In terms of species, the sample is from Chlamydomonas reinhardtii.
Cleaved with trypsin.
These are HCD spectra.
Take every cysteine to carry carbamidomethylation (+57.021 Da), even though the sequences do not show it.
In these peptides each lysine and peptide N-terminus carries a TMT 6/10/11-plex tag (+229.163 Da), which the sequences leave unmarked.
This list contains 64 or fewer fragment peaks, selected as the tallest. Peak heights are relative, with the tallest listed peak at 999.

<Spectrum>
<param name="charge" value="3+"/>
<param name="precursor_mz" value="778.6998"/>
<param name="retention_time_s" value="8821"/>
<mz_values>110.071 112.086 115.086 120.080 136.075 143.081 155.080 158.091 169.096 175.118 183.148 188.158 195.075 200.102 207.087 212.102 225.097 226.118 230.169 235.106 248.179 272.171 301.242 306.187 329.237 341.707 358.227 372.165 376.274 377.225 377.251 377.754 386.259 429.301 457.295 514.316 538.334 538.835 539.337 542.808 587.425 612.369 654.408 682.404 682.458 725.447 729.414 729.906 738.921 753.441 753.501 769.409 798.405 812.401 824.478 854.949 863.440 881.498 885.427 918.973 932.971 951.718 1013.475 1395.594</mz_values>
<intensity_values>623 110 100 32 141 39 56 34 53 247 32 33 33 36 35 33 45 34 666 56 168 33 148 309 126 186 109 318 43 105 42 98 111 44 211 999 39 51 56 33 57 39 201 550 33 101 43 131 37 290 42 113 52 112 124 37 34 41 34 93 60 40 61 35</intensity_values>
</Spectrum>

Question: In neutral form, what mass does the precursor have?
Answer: Applying (m/z − 1.00728) × 3 yields 2333.078 Da.

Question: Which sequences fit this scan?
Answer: VGAGPAAAGNNNEDRLQHS(+79.97)F
Chance of being right: 0.99

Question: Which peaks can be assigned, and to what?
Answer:
- imm H, 110.071
- imm R-NH3, 112.086
- int(AA-CO), 115.086
- imm F, 120.080
- int(AA), 143.081
- int(GP), 155.080
- int(PA), 169.096
- int(AAG), 200.102
- int(AGP), 226.118
- intact tag, 230.169
- y2-H3PO4, 235.106
- a1, 301.242
- b1, 329.237
- y3-H3PO4, 372.165
- b2, 386.259
- a3, 429.301
- b3, 457.295
- b4, 514.316
- a6, 654.408
- b6, 682.404
- a7, 725.447
- b7, 753.441
- y6-H3PO4, 769.409
- b15++, 812.401
- b8, 824.478
- b9, 881.498
- b17++, 932.971
- y8-H3PO4, 1013.475

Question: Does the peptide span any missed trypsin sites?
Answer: Yes: after R15 (1 in all).